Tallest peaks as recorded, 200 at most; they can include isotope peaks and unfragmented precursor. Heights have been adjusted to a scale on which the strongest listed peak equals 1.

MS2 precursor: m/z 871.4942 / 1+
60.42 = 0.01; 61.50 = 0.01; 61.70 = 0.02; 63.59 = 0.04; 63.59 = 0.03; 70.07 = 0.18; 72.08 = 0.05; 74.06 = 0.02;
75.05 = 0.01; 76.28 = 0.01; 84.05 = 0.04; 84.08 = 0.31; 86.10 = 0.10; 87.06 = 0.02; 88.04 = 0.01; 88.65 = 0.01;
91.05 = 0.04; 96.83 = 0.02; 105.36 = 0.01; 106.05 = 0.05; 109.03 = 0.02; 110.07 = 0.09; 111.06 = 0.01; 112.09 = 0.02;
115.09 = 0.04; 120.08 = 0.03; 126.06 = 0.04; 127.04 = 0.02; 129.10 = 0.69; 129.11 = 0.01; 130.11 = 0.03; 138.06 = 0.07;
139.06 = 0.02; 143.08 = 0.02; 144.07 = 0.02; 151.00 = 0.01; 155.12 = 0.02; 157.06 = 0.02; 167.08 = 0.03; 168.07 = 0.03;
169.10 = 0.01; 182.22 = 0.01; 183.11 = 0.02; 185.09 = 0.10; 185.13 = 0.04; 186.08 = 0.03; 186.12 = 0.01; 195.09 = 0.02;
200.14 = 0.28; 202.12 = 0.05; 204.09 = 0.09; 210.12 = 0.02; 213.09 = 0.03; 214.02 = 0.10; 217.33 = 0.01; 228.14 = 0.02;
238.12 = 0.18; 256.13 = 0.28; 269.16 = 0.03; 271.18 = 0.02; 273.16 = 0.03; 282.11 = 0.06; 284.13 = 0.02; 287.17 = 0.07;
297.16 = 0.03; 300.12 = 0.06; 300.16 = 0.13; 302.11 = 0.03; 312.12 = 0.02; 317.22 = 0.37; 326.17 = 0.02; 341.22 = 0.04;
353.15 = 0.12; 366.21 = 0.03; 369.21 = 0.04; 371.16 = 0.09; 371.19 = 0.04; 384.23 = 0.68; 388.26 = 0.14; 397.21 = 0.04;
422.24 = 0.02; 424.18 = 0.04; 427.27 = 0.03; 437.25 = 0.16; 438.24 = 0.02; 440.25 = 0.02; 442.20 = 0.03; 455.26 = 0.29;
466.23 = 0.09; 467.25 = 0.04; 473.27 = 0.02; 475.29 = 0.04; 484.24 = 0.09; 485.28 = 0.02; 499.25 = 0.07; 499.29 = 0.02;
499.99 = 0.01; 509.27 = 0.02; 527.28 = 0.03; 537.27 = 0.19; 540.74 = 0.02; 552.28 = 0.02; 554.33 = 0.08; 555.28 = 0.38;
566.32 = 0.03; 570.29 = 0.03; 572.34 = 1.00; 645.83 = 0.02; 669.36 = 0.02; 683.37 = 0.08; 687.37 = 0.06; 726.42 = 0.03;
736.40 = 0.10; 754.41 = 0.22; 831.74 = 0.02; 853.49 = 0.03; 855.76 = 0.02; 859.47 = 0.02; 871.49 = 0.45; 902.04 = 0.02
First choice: LADPSAKAV - very strong, 99%
Mods: none; Elemental formula: C38H66N10O13; Monoisotopic mass: 870.4811 Da; Precursor error: +6.7 ppm; Explained intensity: 63%; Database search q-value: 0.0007; Precursor neutral mass: 870.487 Da
Identified fragments: immonium P at 70.07 | immonium V at 72.08 | immonium K-NH3 at 84.08 | immonium L/I at 86.10 | immonium D at 88.04 | b2 at 185.13 | internal-PSA-H2O at 238.12 | internal-PSA at 256.13 | internal-SAK-H2O at 269.16 | internal-AKA at 271.18 | internal-DPS-H2O at 282.11 | internal-ADP at 284.13 | internal-SAK at 287.17 | internal-DPS at 300.12 | b3 at 300.16 | y3 at 317.22 | a4 at 369.21 | internal-ADPS at 371.16 | internal-PSAK at 384.23 | y4 at 388.26 | b4 at 397.21 | internal-PSAKA at 455.26 | b5-H2O at 466.23 | y5 at 475.29 | b5 at 484.24 | a6 at 527.28 | b6-H2O at 537.27 | y6-H2O at 554.33 | b6 at 555.28 | y6 at 572.34 | y7-H2O at 669.36 | b7 at 683.37 | y7 at 687.37 | a8 at 726.42 | b8-H2O at 736.40 | b8 at 754.41 | precursor at 871.49

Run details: The sample is from Homo sapiens. Sample details: strain: HAP1; material: cultured cells; extract: HLA class I immunopeptides (W6/32 immunoprecipitation). The peptides were analyzed without enzymatic digestion. Which instrument and fragmentation? Q Exactive HF and HCD.